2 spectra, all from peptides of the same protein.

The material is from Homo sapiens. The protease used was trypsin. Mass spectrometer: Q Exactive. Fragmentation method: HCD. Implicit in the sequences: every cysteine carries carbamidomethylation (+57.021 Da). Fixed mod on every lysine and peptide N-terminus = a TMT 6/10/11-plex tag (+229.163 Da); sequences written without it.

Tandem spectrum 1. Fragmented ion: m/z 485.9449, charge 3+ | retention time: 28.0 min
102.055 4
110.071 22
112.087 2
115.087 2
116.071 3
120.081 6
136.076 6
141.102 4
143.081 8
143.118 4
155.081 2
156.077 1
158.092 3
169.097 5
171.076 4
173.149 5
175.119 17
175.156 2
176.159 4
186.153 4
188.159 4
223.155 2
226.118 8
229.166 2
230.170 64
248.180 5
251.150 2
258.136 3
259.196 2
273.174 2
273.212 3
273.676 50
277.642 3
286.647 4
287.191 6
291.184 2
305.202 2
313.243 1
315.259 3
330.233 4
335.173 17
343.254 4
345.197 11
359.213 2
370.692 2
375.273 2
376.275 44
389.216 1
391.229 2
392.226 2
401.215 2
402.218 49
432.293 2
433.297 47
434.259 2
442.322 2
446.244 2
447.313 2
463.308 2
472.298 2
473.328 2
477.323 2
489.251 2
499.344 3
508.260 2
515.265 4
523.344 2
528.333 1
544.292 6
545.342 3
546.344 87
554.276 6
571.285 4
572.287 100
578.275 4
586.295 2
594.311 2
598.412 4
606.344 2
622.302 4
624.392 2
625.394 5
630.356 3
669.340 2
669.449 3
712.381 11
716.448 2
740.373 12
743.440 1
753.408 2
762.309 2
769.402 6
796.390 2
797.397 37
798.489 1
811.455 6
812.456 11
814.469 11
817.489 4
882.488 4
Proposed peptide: GDP[+15.9949]GPAGLP[+15.9949]GK (good, 90%)
Marked peaks:
PA-28 internal	141.102
P[+15.9949]G-28 internal	143.081
GP internal	155.081
PA internal	169.097
P[+15.9949]G internal	171.076
GPA internal	226.118
whole tag	230.170
a(1)	259.196
y(3)^2	273.676
b(1)	287.191
y(1)	376.275
b(2)	402.218
y(2)	433.297
y(7)-17^2	434.259
b(3)	515.265
y(3)-18	528.333
a(4)	544.292
y(3)	546.344
b(4)-18	554.276
b(4)	572.287
b(5)	669.340
a(6)	712.381
y(5)	716.448
b(6)	740.373
a(7)	769.402
b(7)	797.397

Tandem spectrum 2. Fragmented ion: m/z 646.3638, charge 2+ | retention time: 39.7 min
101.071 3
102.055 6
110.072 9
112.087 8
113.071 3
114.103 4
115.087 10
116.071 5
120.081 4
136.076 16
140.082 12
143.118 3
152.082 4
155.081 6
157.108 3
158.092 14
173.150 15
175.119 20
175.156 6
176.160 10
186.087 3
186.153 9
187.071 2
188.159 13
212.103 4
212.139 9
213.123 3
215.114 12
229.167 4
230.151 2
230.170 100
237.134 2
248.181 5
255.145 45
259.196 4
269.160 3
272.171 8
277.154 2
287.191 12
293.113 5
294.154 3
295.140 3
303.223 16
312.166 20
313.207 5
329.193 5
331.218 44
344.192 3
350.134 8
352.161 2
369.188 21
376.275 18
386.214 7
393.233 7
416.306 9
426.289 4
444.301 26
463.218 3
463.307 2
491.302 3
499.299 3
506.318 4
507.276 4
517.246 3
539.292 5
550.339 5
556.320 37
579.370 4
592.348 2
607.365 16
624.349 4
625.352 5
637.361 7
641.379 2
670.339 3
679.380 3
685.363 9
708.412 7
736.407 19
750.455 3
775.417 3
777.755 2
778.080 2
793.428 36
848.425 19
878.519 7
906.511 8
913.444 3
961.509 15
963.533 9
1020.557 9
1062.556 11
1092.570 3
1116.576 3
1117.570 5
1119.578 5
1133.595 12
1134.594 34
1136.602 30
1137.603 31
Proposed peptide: TIYEGIGGPR (firm, 99%)
Marked peaks:
immonium E	102.055
immonium R-17	112.087
immonium Y	136.076
GP internal	155.081
y(1)-18	157.108
y(1)-17	158.092
y(1)	175.119
EG internal	187.071
GGP internal	212.103
whole tag	230.170
y(2)-17	255.145
y(2)	272.171
IY internal	277.154
YE internal	293.113
a(1)	303.223
y(3)-17	312.166
y(3)	329.193
b(1)	331.218
YEG internal	350.134
y(4)-17	369.188
y(4)	386.214
a(2)	416.306
b(2)-18	426.289
b(2)	444.301
IYEG internal	463.218
y(5)	499.299
y(6)-17	539.292
y(6)	556.320
a(3)	579.370
b(3)	607.365
precursor-18^2	637.361
y(7)	685.363
a(4)	708.412
b(4)	736.407
b(5)-18	775.417
b(5)	793.428
y(8)	848.425
a(6)	878.519
b(6)	906.511
y(9)	961.509
b(7)	963.533
b(8)	1020.557

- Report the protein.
  Collagen alpha-1(V) chain (COL5A1, P20908).